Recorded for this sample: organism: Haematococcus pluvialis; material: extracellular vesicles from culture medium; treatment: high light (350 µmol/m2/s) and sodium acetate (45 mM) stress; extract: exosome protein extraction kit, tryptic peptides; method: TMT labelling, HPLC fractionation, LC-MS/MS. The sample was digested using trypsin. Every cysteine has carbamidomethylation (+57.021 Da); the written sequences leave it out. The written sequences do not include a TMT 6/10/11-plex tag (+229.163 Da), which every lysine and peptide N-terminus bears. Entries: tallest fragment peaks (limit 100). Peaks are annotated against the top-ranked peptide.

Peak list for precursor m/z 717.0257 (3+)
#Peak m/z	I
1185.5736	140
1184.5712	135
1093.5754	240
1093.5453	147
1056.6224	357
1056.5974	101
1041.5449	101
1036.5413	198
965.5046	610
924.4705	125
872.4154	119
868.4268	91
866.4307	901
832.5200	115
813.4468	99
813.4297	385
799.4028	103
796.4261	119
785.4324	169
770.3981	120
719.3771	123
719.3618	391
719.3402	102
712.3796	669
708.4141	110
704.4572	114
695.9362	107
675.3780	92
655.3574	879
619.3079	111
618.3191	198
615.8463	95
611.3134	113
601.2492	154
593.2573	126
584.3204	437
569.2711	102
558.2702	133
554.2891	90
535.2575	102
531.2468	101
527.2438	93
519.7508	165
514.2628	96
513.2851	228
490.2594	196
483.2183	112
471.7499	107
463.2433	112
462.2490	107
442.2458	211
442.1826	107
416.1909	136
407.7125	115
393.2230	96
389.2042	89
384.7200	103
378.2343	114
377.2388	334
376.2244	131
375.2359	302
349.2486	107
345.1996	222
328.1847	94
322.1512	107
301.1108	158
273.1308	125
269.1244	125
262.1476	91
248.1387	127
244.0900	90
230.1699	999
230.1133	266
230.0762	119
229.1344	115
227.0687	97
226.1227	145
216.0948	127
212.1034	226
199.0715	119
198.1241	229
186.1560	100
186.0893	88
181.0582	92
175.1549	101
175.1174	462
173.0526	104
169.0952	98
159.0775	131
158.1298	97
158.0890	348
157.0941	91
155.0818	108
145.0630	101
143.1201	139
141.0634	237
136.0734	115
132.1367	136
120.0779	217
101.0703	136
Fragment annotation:
y1+	175.1174
y2+	262.1476
y3+	375.2359
y4+	490.2594
y5+	618.3191
y6+	719.3618
y7+	866.4307
y8+	965.5046
y9+	1036.5413
y10+	1093.5754
b1+	345.1996
b2+	442.2458
b3+	513.2851
b4+	584.3204
b5+	655.3574
b6+	712.3796
b7+	813.4297
b11+	1184.5712
b8-NH3+	924.4705
a7+	785.4324
internal-AGT-H2O	212.1034
internal-AGT	230.1133
internal-DGA	244.0900
internal-QDG	301.1108
Q immonium	101.0703
F immonium	120.0779
tag ion	230.1699
b11+ isotope	1185.5736
Candidate: DPAAAGTQDGAVFTQDLSR (99%)
PTMs: only the fixed ones; Molecular formula: C88[13C]4H146N25[15N]O33; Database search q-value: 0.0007